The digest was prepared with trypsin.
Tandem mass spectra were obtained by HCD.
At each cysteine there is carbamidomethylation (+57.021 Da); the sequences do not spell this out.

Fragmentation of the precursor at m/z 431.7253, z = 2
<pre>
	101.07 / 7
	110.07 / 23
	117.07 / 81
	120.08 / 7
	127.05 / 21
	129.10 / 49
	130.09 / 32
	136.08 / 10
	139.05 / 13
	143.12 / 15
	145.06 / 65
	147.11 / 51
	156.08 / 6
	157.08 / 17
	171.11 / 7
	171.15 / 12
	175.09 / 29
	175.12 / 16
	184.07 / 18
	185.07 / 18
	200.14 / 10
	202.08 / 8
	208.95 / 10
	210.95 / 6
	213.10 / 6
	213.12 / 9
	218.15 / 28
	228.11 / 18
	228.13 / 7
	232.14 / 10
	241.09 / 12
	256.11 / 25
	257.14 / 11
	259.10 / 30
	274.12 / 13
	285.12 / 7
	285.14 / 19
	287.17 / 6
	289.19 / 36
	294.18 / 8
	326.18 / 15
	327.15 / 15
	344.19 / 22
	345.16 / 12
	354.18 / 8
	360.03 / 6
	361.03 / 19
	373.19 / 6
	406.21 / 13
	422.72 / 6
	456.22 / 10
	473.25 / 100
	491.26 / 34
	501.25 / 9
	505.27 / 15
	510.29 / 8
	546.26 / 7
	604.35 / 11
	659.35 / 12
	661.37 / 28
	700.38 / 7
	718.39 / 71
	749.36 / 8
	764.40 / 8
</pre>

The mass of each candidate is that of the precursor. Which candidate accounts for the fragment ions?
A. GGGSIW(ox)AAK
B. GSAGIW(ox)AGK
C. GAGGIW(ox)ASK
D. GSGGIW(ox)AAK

D
Matching b and y ions: 6 for A, 3 for B, 1 for C and 10 for D.

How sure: fairly confident
Peak assignments: y4-H2O = 473.25 | a2 = 117.07 | y7 = 718.39 | b2 = 145.06 | y1 = 147.11 | y1-H2O = 129.10 | y3 = 289.19 | y4 = 491.26 | y1-NH3 = 130.09 | b4 = 259.10 | y6 = 661.37 | y2 = 218.15 | b2-H2O = 127.05 | b3-H2O = 184.07 | int GI-CO = 143.12 | int W(ox)A = 274.12 | b4-H2O = 241.09 | int W(ox)AA = 345.16 | y5 = 604.35 | y2-H2O = 200.14 | b3 = 202.08 | b5-H2O = 354.18 | int GGI = 228.13 | int GI = 171.11 | p-H2O++ = 422.72 | int GIW(ox) = 373.19